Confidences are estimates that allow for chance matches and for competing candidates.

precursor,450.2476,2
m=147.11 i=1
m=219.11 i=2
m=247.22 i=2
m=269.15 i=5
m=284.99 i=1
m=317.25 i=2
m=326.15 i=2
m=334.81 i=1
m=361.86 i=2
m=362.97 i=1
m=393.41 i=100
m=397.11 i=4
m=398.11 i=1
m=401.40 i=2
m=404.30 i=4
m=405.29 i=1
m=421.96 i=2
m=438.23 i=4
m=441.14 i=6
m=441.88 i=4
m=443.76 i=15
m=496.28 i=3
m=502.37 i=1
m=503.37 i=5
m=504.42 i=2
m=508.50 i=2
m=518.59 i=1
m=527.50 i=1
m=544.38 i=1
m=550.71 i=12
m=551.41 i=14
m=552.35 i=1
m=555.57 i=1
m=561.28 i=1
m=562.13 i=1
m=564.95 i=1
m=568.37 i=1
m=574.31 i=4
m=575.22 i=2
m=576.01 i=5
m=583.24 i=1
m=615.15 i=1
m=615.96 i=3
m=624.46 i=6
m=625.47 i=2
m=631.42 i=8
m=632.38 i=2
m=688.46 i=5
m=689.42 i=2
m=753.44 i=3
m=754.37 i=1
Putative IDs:
1) GGPGGAVSGLK | secure, 99%
Modifications: none
Calculated monoisotopic mass: 898.4872 Da
Mass error: -7.3 ppm
Bond coverage: 9 of 10
Protein's organism: Chlamydomonas reinhardtii
Neutral mass: 898.481 Da
Ions assigned:
m=147.11 i=1 [?]
m=219.11 i=2 [?]
m=247.22 i=2 [?]
m=269.15 i=5 [b4]
m=284.99 i=1 [?]
m=317.25 i=2 [y3]
m=326.15 i=2 [b5]
m=334.81 i=1 [?]
m=361.86 i=2 [?]
m=362.97 i=1 [?]
m=393.41 i=100 [y9^2]
m=397.11 i=4 [b6]
m=398.11 i=1 [b6 iso1]
m=401.40 i=2 [?]
m=404.30 i=4 [y4]
m=405.29 i=1 [y4 iso1]
m=421.96 i=2 [y10^2]
m=438.23 i=4 [?]
m=441.14 i=6 [?]
m=441.88 i=4 [?]
m=443.76 i=15 [?]
m=496.28 i=3 [b7]
m=502.37 i=1 [?]
m=503.37 i=5 [y5]
m=504.42 i=2 [y5 iso1]
m=508.50 i=2 [?]
m=518.59 i=1 [?]
m=527.50 i=1 [?]
m=544.38 i=1 [?]
m=550.71 i=12 [?]
m=551.41 i=14 [?]
m=552.35 i=1 [?]
m=555.57 i=1 [?]
m=561.28 i=1 [?]
m=562.13 i=1 [?]
m=564.95 i=1 [?]
m=568.37 i=1 [?]
m=574.31 i=4 [y6]
m=575.22 i=2 [?]
m=576.01 i=5 [?]
m=583.24 i=1 [?]
m=615.15 i=1 [?]
m=615.96 i=3 [?]
m=624.46 i=6 [?]
m=625.47 i=2 [?]
m=631.42 i=8 [y7]
m=632.38 i=2 [y7 iso1]
m=688.46 i=5 [y8]
m=689.42 i=2 [y8 iso1]
m=753.44 i=3 [b10]
m=754.37 i=1 [b10 iso1]

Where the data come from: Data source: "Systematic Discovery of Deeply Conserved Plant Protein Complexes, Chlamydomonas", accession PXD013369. The sample was obtained from Chlamydomonas reinhardtii. Sample conditions: run type: fraction series; strain: UTEX 2337 (cell wall-less); material: whole cells; extract: nuclear extract (CelLytic PN kit); method: size exclusion fractionation (BioSep-SEC-s4000), Orbitrap Fusion; fraction: 34. Enzymatic digestion was performed using trypsin. MS2 resolution: low (0.5 m/z tolerance).